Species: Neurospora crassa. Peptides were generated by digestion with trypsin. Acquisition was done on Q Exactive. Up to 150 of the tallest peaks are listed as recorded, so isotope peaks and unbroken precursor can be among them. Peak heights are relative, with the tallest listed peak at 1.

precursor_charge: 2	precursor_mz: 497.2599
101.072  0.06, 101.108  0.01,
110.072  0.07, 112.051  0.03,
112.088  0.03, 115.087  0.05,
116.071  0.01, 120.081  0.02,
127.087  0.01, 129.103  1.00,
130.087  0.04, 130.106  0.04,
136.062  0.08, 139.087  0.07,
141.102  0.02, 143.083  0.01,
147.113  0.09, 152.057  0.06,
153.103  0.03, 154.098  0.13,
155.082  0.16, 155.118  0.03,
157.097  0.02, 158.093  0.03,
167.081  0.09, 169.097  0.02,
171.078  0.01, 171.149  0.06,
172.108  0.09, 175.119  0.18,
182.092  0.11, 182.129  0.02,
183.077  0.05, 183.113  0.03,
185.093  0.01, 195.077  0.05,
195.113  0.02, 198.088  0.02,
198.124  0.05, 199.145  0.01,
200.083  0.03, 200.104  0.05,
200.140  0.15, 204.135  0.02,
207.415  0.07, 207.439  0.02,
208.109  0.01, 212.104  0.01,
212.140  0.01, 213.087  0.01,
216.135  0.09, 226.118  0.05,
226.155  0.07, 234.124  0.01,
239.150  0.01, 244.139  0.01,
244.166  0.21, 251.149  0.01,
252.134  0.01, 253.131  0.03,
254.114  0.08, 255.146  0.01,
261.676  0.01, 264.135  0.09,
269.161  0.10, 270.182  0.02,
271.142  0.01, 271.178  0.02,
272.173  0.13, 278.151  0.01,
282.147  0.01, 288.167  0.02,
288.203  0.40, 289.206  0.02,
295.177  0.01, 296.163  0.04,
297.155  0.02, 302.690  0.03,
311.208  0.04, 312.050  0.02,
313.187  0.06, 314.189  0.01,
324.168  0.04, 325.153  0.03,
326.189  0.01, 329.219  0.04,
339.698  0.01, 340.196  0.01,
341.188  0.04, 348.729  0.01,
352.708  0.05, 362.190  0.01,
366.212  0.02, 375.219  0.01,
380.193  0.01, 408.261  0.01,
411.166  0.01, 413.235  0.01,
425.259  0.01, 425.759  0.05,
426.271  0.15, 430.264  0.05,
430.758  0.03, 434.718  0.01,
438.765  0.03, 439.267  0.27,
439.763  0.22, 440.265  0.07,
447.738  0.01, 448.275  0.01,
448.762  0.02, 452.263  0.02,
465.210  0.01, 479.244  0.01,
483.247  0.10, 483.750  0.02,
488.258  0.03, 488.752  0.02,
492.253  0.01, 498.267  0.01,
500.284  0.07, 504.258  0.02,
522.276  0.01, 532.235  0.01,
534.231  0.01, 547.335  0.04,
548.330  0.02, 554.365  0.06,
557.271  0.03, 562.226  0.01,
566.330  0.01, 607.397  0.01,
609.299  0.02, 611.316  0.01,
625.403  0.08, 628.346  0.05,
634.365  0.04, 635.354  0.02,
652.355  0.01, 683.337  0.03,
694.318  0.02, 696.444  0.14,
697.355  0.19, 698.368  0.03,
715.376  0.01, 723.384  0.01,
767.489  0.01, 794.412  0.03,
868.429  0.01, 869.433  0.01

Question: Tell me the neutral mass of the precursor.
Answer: First m/z − 1.00728, then × 2: 992.505 Da.

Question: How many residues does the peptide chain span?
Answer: Residues: 9.

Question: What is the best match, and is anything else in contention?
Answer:
1) QAAAKLS[Phospho]PK [very high, 99%]

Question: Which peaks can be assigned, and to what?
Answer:
101.072 → a1+
101.108 → imm(K)
129.103 → y1-H2O+
130.087 → y1-NH3+
130.106 → y1-H2O+ M+1
147.113 → y1+
172.108 → a2+
182.092 → b2-H2O+
183.077 → b2-NH3+
200.104 → b2+
226.155 → y2-H2O+
244.166 → y2+
253.131 → b3-H2O+
254.114 → b3-NH3+
271.142 → b3+
271.178 → internal-AAK
313.187 → y3-H3PO4+
314.189 → y3-H3PO4+ M+1
324.168 → b4-H2O+
325.153 → b4-NH3+
348.729 → y7-H3PO4++
362.190 → y6++
375.219 → b8-H3PO4++
411.166 → y3+
426.271 → y4-H3PO4+
448.275 → parent-H3PO4++
452.263 → b5-H2O+
488.258 → parent-H2O++
488.752 → parent-NH3++
554.365 → y5-H3PO4+
566.330 → b6-NH3+
625.403 → y6-H3PO4+
652.355 → y5+
696.444 → y7-H3PO4+
723.384 → y6+
767.489 → y8-H3PO4+
794.412 → y7+

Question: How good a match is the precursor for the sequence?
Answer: Expected m/z 497.2601; deviation -0.4 ppm.

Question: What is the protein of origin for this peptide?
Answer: GATA-type transcription factor sre (sre, Q1K8E7), residues 170 to 178.